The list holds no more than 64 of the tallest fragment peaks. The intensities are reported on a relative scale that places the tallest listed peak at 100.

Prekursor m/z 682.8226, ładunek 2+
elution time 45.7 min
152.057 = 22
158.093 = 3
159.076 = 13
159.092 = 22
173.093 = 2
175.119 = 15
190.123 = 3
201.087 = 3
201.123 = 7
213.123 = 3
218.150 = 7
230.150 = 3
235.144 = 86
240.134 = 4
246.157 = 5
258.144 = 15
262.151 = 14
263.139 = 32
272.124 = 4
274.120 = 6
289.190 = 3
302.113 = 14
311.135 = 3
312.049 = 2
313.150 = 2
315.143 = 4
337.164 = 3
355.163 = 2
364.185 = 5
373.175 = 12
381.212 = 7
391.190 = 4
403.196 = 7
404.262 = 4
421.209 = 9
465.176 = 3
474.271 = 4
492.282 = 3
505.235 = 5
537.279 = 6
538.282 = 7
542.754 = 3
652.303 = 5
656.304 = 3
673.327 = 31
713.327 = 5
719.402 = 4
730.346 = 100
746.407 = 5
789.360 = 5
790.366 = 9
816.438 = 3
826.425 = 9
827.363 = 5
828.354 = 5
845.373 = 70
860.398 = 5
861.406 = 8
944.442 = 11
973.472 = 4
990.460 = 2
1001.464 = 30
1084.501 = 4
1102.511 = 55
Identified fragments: y1-17 (158.093) | int TG (159.076) | y1 (175.119) | int VT (201.123) | a2 (235.144) | int VTG-18 (240.134) | int VTG (258.144) | y2 (262.151) | b2 (263.139) | int GVD (272.124) | y6^2 (337.164) | b3 (364.185) | y3 (391.190) | b4-18 (403.196) | b4 (421.209) | y4 (505.235) | y11-18^2 (542.754) | y6-17 (656.304) | y6 (673.327) | y7-17 (713.327) | y7 (730.346) | y8-18 (827.363) | y8-17 (828.354) | y8 (845.373) | y9 (944.442) | y10 (1001.464) | y11-18 (1084.501) | y11 (1102.511)
Sequence: YVTGVDGPANESR
Chance of being right: 0.99
Modified residues: none
Error: -4.5 ppm
Share of listed intensity explained: 72%
Precursor neutral mass: 1363.631 Da

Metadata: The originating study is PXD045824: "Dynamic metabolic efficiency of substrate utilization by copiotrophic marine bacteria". Organisms in this study: Alteromonas macleodii and Ruegeria pomeroyi DSS-3. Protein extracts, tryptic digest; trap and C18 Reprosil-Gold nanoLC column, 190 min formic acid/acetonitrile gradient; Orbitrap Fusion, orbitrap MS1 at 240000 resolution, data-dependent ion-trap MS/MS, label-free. Experimental condition: strain: DSS-3; material: cells; medium: glucose + acetate. Digest: trypsin. What were the spectra measured on? Orbitrap Fusion.